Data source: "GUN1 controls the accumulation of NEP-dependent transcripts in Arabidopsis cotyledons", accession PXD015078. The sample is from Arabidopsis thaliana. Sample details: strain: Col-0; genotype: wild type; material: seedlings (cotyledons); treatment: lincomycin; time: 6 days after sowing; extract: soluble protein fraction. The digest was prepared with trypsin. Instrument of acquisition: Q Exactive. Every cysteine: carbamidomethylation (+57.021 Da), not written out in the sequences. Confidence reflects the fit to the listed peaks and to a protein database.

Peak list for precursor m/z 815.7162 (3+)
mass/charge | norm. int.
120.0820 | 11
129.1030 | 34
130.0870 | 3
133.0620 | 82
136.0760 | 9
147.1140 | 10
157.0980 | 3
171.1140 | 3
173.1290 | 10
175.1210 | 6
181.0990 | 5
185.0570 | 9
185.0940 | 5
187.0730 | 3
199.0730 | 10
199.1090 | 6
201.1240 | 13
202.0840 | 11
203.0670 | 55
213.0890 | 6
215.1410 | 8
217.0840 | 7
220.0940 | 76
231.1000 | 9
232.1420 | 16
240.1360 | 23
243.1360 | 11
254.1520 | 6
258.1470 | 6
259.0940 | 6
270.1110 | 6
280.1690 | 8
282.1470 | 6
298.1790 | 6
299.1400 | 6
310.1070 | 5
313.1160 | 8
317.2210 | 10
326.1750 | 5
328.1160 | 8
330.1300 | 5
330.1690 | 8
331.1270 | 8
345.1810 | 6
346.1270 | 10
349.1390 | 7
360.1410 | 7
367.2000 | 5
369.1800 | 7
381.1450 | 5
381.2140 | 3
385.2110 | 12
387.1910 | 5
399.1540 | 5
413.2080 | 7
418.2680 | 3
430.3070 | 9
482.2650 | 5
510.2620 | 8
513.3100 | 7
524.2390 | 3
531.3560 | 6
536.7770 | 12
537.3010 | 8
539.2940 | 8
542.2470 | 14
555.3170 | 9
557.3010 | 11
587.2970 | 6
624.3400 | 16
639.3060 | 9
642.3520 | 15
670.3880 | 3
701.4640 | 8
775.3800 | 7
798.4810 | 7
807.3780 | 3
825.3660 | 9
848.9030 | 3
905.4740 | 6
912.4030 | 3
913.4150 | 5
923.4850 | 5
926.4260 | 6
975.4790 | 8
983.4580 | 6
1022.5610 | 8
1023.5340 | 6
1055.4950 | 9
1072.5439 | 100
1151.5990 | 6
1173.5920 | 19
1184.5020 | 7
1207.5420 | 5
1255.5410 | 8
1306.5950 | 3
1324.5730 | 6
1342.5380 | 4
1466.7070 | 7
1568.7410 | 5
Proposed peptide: EKPTVSPPSVEEGETEEASLESN
Posterior probability: 99%
Alternatives: n/a
Modified residues: none | Chemical formula: C101H161N25O45 | Theoretical neutral mass: 2444.1078 Da | Intensity explained: 45% | Precursor neutral mass: 2444.127 Da | Termini: one end was not made by the enzyme | Stretches of unproven order: E1-K2, P3-V5, P7-S9, E12-E14, T15-E16, A18-L20
Explained peaks: y(1) at 133.0620, y(2)-18 at 202.0840, y(2)-17 at 203.0670, y(2) at 220.0940, b(2)-18 at 240.1360, b(2) at 258.1470, int(PTV-18) at 280.1690, int(SPP) at 282.1470, int(PTV) at 298.1790, int(EEA) at 330.1300, int(SLE) at 330.1690, y(3)-18 at 331.1270, y(3) at 349.1390, int(ETE) at 360.1410, int(SPPS) at 369.1800, int(VSPP) at 381.2140, int(PTVS) at 385.2110, int(PSVE) at 413.2080, int(PTVSP) at 482.2650, int(PPSVE) at 510.2620, b(5)-18 at 537.3010, int(PSVEE) at 542.2470, b(5) at 555.3170, b(6)-18 at 624.3400, int(PPSVEE) at 639.3060, b(6) at 642.3520, b(15)-18^2 at 775.3800, b(16)^2 at 848.9030, b(9)-18 at 905.4740, b(17)^2 at 913.4150, b(9) at 923.4850, b(19)-18^2 at 983.4580, b(10) at 1022.5610, b(11) at 1151.5990, b(14) at 1466.7070